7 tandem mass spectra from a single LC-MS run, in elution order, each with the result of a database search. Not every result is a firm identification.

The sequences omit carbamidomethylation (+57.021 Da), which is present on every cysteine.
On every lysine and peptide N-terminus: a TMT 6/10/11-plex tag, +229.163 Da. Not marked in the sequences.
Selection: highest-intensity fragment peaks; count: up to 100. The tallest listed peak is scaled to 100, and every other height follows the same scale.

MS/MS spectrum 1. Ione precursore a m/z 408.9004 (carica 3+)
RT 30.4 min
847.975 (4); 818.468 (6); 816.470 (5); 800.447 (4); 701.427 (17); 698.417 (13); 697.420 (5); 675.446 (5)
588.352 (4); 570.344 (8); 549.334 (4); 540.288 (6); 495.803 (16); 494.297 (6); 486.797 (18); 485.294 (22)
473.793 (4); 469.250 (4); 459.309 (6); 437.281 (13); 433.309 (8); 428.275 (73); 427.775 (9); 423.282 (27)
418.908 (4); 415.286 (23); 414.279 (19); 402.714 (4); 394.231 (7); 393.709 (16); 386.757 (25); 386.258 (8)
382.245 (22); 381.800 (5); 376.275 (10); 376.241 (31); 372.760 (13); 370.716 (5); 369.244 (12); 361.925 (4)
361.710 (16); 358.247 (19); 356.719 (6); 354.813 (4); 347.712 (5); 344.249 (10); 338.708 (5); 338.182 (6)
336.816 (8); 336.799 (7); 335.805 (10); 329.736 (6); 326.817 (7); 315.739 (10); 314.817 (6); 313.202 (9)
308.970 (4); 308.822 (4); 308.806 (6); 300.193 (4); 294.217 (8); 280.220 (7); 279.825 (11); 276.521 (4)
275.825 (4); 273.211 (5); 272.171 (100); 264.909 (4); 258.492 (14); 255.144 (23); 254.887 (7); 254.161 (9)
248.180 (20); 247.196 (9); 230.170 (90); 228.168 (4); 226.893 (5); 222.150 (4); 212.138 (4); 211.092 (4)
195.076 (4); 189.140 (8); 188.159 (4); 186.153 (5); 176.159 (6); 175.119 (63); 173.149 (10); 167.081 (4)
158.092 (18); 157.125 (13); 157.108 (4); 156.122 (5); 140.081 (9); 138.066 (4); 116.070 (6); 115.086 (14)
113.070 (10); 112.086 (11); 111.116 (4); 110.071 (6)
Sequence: KAGGT[Phospho]PR
P(correct): 0.98
Competing matches: n/a
Formula: C44[13C]8H92N13[15N]2O16P; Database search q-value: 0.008; Stretches of unproven order: none
Ions assigned: y2 (272.17), whole tag (230.17), b5-H3PO4^2 (428.28), y1 (175.12), parent-H3PO4^3 (376.24), b4^2 (386.76), y2-NH3 (255.14), b3^2 (358.25), y1-NH3 (158.09), imm(R-NH3) (112.09), y2-H2O (254.16), b1^2 (294.22), y6-H3PO4 (540.29), b2^2 (329.74), y5-H3PO4 (469.25), y1-H2O (157.11)

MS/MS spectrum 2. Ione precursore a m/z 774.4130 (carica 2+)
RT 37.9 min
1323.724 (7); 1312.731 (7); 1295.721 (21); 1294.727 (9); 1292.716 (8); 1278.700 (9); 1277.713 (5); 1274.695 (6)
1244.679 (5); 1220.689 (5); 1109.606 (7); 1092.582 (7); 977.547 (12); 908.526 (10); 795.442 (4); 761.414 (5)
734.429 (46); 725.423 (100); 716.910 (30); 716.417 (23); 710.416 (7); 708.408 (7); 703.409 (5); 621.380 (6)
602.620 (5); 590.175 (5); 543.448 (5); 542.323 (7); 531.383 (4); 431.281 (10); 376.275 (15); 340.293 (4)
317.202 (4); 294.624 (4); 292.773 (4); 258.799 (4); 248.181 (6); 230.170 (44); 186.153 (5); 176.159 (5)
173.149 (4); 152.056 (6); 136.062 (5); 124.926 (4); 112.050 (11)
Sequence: SRS[Phospho]LSSSGTK
P(correct): 0.95
Competing matches: n/a
Formula: C55[13C]8H113N16[15N]2O24P; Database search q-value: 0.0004; Stretches of unproven order: R2-S3, S7-T9
Ions assigned: parent-H3PO4^2 (725.42), whole tag (230.17), y1 (376.28), y8-H3PO4 (977.55), y7 (908.53), b3-H3PO4 (542.32), y5 (708.41), y4 (621.38), y6 (795.44), b1 (317.20)

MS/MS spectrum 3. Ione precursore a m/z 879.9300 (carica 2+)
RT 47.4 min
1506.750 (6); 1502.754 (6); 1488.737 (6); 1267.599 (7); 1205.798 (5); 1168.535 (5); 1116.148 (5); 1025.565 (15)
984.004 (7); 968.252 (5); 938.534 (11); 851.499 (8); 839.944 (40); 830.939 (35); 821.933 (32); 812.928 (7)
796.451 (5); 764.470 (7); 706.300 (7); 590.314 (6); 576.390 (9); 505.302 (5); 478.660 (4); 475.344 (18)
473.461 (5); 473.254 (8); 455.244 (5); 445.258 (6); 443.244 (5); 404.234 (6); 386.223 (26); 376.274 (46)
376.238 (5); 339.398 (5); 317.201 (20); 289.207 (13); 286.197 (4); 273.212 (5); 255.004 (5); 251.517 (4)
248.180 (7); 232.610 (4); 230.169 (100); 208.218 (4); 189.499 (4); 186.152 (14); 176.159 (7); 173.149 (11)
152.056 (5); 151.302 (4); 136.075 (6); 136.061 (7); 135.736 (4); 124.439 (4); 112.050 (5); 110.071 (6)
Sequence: SSS[Phospho]YSSSSTTVK
P(correct): 0.70
Competing matches: SSSY[Phospho]SSSSTTVK 0.15; SS[Phospho]SYSSSSTTVK 0.10
These differ only in where the modification sits.
Ions assigned for the first candidate: whole tag (230.17), y1 (376.27), parent-H3PO4^2 (830.94), b2-H2O (386.22), b1 (317.20), y2 (475.34), y8 (1025.57), a1 (289.21), y7 (938.53), y3 (576.39), b3-H3PO4 (473.25), y6 (851.50), y5 (764.47), imm(Y) (136.08), b2 (404.23), a2 (376.24)

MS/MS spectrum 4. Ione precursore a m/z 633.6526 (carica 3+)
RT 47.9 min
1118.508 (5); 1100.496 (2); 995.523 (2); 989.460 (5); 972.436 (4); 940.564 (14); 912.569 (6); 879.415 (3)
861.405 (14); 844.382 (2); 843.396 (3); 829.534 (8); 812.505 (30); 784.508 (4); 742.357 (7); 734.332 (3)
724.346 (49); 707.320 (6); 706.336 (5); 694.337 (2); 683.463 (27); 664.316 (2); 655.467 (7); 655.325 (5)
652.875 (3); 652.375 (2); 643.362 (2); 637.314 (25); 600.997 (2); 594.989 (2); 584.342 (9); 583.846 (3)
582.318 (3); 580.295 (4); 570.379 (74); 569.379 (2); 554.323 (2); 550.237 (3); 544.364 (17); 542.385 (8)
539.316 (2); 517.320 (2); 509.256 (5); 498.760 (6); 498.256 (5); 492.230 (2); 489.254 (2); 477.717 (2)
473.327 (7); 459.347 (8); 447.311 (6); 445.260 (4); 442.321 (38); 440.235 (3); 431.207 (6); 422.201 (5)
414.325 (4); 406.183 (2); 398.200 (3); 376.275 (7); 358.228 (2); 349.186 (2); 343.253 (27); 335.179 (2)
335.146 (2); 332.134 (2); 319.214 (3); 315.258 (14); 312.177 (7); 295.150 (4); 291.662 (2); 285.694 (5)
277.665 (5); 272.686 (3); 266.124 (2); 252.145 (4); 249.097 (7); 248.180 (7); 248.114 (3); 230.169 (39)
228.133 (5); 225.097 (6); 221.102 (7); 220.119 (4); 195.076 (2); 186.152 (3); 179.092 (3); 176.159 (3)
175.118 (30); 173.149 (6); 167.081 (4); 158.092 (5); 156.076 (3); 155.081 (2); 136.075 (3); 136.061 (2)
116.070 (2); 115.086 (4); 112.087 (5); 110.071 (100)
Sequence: IVQIEQHSGAS[Phospho]QHR
P(correct): 0.95
Competing matches: n/a
Formula: C74[13C]4H129N25[15N]O27P; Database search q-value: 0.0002; Stretches of unproven order: S8-S11
Ions assigned: imm(H) (110.07), b3 (570.38), y7-H3PO4 (724.35), whole tag (230.17), b2 (442.32), b5 (812.51), y1 (175.12), b1 (343.25), b4 (683.46), y6-H3PO4 (637.31), b6 (940.56), y8-H3PO4 (861.41), a1 (315.26), a3 (542.39), a4 (655.47), y2 (312.18), a6 (912.57), y8-H3PO4^2 (431.21), internal HS (225.10), y9-H3PO4 (989.46), imm(R-NH3) (112.09), internal VQ (228.13), y1-NH3 (158.09), y4-H3PO4 (509.26), y10-H3PO4 (1118.51), a5 (784.51), y2-NH3 (295.15), y5-H3PO4 (580.30), a2 (414.33), y3 (440.24), parent-H3PO4^3 (601.00), internal QH (266.12), b7^2 (539.32)

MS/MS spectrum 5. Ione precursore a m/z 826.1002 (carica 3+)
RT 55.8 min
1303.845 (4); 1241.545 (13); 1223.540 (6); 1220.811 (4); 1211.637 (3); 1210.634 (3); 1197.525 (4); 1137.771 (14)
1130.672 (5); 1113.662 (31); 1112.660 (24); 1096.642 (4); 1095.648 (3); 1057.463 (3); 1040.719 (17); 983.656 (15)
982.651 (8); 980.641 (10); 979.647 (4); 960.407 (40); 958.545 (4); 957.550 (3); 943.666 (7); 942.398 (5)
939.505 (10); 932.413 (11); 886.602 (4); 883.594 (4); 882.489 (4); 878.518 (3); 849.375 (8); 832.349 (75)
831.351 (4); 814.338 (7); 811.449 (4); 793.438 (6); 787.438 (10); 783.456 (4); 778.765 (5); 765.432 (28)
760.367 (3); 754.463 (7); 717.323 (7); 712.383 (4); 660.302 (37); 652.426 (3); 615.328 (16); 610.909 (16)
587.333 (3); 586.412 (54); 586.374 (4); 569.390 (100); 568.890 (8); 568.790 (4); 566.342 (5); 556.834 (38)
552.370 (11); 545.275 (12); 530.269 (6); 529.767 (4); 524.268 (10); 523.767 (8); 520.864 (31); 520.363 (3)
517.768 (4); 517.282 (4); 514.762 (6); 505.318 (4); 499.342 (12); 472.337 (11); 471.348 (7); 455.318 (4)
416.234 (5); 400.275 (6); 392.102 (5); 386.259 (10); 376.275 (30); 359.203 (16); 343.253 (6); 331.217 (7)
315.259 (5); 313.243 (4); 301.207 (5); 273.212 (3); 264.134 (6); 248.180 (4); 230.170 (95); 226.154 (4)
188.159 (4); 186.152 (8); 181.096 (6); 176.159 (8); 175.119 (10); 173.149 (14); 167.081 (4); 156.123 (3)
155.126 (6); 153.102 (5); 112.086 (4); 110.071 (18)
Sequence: EGEDGDQPTT[Phospho]PPKPLK
P(correct): 0.98
Competing matches: n/a
Formula: C97[13C]12H178N22[15N]3O37P; Stretches of unproven order: E1-G2, T9-T10, P14-L15
Ions assigned: y6^2 (569.39), whole tag (230.17), b6 (832.35), y3 (586.41), b7 (960.41), b4 (660.30), y5^2 (520.86), y1 (376.28), y5 (1040.72), y7-H3PO4^2 (610.91), y6 (1137.77), b10-H3PO4 (1241.55), b3 (545.28), a7 (932.41), internal PPK (552.37), y4^2 (472.34), a1 (331.22), b6-H2O (814.34), y2-H2O (471.35), b5 (717.32), y4 (943.67), parent-H3PO4^3 (793.44), b2 (416.23), b7-H2O (942.40), internal PK (455.32), a3 (517.28), y7-H3PO4 (1220.81), b8 (1057.46)

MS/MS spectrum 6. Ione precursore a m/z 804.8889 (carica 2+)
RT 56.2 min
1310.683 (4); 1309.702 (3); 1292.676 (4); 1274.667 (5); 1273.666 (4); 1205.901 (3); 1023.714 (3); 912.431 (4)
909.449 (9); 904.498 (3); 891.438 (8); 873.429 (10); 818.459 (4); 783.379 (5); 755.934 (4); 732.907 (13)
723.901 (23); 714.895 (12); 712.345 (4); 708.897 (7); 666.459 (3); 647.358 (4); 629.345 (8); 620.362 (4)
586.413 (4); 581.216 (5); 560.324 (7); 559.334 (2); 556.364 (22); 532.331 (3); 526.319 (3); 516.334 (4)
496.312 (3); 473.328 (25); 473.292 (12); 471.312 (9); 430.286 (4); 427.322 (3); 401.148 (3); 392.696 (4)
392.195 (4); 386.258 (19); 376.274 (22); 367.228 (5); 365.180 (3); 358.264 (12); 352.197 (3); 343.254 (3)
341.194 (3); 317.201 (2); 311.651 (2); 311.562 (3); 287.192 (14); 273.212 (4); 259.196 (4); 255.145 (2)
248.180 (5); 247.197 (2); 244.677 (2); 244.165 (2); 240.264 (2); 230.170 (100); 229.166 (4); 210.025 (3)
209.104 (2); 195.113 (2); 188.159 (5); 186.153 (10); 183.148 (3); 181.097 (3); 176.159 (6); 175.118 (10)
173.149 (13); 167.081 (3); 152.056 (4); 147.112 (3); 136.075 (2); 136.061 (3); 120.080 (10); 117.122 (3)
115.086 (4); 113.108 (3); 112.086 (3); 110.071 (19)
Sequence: GVSSS[Phospho]FDM[Oxidation]PK
P(correct): 0.95
Competing matches: n/a
Formula: C61[13C]8H112N13[15N]2O24PS; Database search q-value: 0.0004; Stretches of unproven order: S5-D7
Ions assigned: whole tag (230.17), y2 (473.33), y1 (376.27), y3-CH4SO (556.36), b2 (386.26), b1 (287.19), a2 (358.26), b3 (473.29), imm(F) (120.08), b5-H3PO4 (629.35), b7-H3PO4 (891.44), b4 (560.32), a1 (259.20), y5-CH4SO (818.46), y3 (620.36), a4 (532.33)

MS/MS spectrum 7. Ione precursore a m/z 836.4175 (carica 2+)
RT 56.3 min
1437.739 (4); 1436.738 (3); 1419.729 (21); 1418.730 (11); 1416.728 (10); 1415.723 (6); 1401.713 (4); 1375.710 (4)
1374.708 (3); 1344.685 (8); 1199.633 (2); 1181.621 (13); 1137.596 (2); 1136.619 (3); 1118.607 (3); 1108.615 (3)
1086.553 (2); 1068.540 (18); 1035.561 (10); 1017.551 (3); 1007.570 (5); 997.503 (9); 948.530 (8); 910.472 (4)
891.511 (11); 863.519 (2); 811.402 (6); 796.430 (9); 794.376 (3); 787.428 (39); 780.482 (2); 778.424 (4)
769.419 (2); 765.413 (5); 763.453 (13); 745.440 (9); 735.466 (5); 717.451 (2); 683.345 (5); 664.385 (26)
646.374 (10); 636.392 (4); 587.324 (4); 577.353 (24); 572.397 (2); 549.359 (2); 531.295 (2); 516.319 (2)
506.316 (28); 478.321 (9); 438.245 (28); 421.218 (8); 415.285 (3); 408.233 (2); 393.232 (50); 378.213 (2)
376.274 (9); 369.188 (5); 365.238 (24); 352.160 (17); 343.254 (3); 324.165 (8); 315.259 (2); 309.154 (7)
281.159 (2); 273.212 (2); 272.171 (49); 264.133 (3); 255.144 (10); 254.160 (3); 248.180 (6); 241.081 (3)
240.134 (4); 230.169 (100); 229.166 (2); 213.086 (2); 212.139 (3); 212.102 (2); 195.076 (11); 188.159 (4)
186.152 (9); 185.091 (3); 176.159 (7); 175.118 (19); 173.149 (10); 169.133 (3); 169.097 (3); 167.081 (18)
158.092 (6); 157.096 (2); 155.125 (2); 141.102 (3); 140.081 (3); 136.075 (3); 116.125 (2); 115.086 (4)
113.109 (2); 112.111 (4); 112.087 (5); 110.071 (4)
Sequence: YIASVQGSTPS[Phospho]PR
P(correct): 0.99
Competing matches: n/a
Formula: C67[13C]4H116N18[15N]O25P; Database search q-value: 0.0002; Stretches of unproven order: P10-S11
Ions assigned: whole tag (230.17), b1 (393.23), y2 (272.17), parent-H3PO4^2 (787.43), y4-H3PO4 (438.25), b2 (506.32), b4 (664.39), b3 (577.35), a1 (365.24), y1 (175.12), y11-H3PO4 (1068.54), y12-H3PO4 (1181.62), b5 (763.45), b6 (891.51), b8 (1035.56), y2-NH3 (255.14), b4-H2O (646.37), b5-H2O (745.44), a2 (478.32), y10-H3PO4 (997.50), b7 (948.53), y8-H3PO4 (811.40), y1-NH3 (158.09), y7-H3PO4 (683.35), a8 (1007.57), imm(R-NH3) (112.09), a4 (636.39), y9-H3PO4 (910.47), imm(Y) (136.08), b9-H2O (1118.61), b9 (1136.62), a9 (1108.62), b8-H2O (1017.55), y2-H2O (254.16), a3 (549.36), a6 (863.52)

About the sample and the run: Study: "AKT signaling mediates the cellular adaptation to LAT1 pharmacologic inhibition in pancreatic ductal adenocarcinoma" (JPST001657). This sample is of Homo sapiens origin. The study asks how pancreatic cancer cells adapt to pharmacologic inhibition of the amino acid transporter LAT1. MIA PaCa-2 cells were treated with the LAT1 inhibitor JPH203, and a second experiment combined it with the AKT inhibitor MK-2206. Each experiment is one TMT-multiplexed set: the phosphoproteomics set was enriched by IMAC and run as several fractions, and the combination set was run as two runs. Digestion: trypsin. Instrument for these spectra: Q Exactive.